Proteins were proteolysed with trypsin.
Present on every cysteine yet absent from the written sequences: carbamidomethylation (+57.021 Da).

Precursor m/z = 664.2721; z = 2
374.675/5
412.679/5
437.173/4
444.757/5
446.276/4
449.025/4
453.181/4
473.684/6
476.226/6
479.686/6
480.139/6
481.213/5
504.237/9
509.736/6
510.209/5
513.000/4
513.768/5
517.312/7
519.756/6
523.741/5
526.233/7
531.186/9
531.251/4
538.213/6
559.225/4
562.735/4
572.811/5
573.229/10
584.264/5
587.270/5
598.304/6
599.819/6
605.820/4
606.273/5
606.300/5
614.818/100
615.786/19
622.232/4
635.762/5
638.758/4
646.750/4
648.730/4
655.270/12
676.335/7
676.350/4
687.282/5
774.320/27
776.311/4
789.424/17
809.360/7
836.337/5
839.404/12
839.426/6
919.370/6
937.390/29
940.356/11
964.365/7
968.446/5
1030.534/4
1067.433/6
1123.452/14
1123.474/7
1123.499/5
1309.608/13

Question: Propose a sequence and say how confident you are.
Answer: GFGEYSRS[+79.9663]PTF
Match probability: 90%

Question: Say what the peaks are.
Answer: 937.390: y7+, 774.320: y6+, 1123.452: y9+, 839.404: y7-H3PO4+, 655.270: precursor-H2O++, 573.229: b10-NH3++, 531.186: y4+, 964.365: b8+, 676.335: y6-H3PO4+, 473.684: b8-H2O++, 919.370: y7-H2O+, 968.446: y8-H3PO4+, 635.762: y10++, 687.282: y5+

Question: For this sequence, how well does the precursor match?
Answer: The calculated value is m/z 664.2714, and the resulting error is +1.1 ppm.

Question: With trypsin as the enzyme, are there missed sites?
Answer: Yes, 1; the enzyme did not cut after R7.